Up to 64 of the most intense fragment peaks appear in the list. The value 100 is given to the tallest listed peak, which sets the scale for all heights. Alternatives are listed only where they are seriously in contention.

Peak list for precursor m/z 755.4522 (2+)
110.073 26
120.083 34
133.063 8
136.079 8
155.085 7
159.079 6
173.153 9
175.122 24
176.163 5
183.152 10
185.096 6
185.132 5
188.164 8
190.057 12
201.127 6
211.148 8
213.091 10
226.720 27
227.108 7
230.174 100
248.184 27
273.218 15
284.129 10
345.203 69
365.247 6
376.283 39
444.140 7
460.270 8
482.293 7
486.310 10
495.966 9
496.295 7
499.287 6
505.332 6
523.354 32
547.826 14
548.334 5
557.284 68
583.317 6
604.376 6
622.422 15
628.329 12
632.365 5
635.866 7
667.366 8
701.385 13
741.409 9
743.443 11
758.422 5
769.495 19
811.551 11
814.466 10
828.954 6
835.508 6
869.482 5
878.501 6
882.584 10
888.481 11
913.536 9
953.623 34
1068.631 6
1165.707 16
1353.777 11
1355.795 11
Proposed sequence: (+229.16)-DPN(+0.98)AIFVFK(+229.16)
Assignment confidence: 99%
Not ruled out: nothing close
Modifications: a TMT 6/10/11-plex tag on the N-terminus, deamidation on N3 and a TMT 6/10/11-plex tag on K9; Formula: C67[13C]8H114N12[15N]2O18; Calculated monoisotopic mass: 1508.8645 Da; Error: +16.8 ppm; Explained intensity: 51%; Bond coverage: 8 of 8; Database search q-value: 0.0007; Precursor neutral mass: 1508.890 Da; Stretches of unproven order: none
Fragment matches: imm. F = 120.083, whole tag = 230.174, internal PN(+0.98)A = 284.129, b1 = 345.203, y1 = 376.283, y2 = 523.354, b3 = 557.284, y3 = 622.422, b4 = 628.329, b5 = 741.409, y4 = 769.495, y5 = 882.584, b6 = 888.481, y6 = 953.623, y7 = 1068.631, y8 = 1165.707

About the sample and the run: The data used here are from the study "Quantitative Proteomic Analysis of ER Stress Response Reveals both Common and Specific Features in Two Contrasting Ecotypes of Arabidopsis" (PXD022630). The sample comes from Arabidopsis thaliana. Sample conditions: material: whole seedlings. The protease used was trypsin. Instrument: Q Exactive (fragmentation by HCD).